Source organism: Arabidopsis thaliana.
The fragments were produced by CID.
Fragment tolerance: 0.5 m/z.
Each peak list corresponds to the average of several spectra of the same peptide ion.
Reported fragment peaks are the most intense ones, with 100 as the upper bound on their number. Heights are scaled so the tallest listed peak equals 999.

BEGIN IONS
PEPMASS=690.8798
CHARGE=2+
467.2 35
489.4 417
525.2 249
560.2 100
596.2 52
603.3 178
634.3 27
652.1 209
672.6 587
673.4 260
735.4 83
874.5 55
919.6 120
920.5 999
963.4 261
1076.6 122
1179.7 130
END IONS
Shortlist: {"(+304.21)-LASASSVEEAL": "90%"}
Modifications: an iTRAQ 8-plex tag on the N-terminus | Protein's organism: Arabidopsis thaliana | Order taken from the database: S3-S6, E8-L11
Explained peaks: b7 at 920.5, b2 at 489.4, y10 at 963.4, y5 at 560.2, y9-H2O at 874.5